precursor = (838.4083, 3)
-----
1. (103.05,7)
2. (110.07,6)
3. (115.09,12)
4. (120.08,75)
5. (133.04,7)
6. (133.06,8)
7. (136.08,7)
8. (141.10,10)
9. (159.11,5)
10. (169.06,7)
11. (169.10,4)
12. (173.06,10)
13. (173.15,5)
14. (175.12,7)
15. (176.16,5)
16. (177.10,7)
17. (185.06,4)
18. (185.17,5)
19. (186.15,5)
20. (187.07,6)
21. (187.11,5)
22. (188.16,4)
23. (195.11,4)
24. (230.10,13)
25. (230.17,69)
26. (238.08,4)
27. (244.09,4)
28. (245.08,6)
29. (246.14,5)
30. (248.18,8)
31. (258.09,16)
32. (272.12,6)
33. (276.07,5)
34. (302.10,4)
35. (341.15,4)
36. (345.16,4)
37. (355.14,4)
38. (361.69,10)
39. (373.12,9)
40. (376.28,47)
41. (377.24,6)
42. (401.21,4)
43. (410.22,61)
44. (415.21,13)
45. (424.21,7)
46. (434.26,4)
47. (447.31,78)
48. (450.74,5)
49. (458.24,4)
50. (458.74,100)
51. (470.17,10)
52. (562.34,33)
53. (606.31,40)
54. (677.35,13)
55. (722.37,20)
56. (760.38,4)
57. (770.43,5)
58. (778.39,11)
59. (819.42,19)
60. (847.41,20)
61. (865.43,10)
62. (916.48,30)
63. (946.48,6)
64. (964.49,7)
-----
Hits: {"[+229.1629]-FGGDATSVGDEGGFAPPC[+57.0215]DAK[+229.1629]": "secure, 99%"}
PTMs: a TMT 6/10/11-plex tag on the N-terminus, carbamidomethylation on C18 and a TMT 6/10/11-plex tag on K21; Precursor error: +3.4 ppm; Cleavages seen: 13 of 20; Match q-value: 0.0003; Source protein: phosphopyruvate hydratase (ENO1, R1ELY8); Protein positions: 222-242; Taxon: Emiliania huxleyi; Measured neutral mass: 2512.203 Da; Residues whose order the peaks leave open: G3-D4, G9-A15
Marked peaks: y1 (376.28); y2 (447.31); y3 (562.34); y4 (722.37); y4²⁺ (361.69); y5 (819.42); y5²⁺ (410.22); y6 (916.48); y6²⁺ (458.74); b1 (377.24); b2 (434.26); b4 (606.31); b5 (677.35); b6 (778.39); b7 (865.43); b8 (964.49); y5-H2O²⁺ (401.21); b6-H2O (760.38); b7-H2O (847.41); b8-H2O (946.48); int. AP-CO (141.10); int. SV-CO (159.11); int. AP (169.10); int. GD (173.06); int. DA (187.07); int. SV (187.11); int. PP (195.11); int. PC[+57.0215]-CO (230.10); int. GDA (244.09); int. DE (245.08); int. PC[+57.0215] (258.09); int. VGD (272.12); int. C[+57.0215]D (276.07); int. GDE (302.10); int. PPC[+57.0215] (355.14); int. PC[+57.0215]D (373.12); int. PPC[+57.0215]D (470.17); imm F (120.08); imm C(cam) (133.04); intact tag (230.17)

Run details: The sample material stems from Emiliania huxleyi. The proteins were cleaved with trypsin. Mass spectrometer: Q Exactive HF. Fragmentation method: HCD.